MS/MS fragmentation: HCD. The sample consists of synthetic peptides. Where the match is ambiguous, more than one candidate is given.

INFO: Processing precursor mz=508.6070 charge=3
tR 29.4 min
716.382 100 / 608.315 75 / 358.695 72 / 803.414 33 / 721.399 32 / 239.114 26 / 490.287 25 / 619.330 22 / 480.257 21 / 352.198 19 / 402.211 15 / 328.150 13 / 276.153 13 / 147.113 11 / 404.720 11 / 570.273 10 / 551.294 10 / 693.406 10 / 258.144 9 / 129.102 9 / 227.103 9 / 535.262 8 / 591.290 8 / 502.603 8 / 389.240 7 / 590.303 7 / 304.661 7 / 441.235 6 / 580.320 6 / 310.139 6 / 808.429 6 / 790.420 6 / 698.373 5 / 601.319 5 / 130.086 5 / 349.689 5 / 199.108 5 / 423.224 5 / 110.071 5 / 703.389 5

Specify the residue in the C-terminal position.
K, that is, lysine.

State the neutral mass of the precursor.
In daltons, 1522.799, from (m/z − 1.00728) × 3.

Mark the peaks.
716.382 y6; 608.315 b6; 358.695 y6(2+); 803.414 y7; 721.399 b7; 239.114 b2; 490.287 y4; 619.330 y5; 480.257 b4; 352.198 b3; 402.211 y7(2+); 328.150 int. PET; 276.153 y2; 147.113 y1; 404.720 b8(2+); 570.273 int. PETLE; 551.294 b5; 693.406 a7; 258.144 y2-18; 129.102 y1-18; 227.103 int. PE; 591.290 b6-17; 502.603 prec-18(3+); 389.240 y3; 590.303 b6-18; 304.661 b6(2+); 441.235 int. PETL; 580.320 a6; 310.139 int. PET-18; 808.429 b8; 790.420 b8-18; 698.373 y6-18; 601.319 y5-18; 130.086 y1-17; 349.689 y6-18(2+); 199.108 int. PE-28; 110.071 Imm-H; 703.389 b7-18

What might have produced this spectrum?
#1 THLQAGLSPETLEK [99%]

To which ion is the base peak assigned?
m/z 716.382 is y6: the last 6 residues (PETLEK), charge 1+.

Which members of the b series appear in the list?
b2, b3, b4, b5, b6, b7 and b8.

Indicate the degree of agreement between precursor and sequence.
Error in ppm: 0.0 (calculated m/z 508.6070).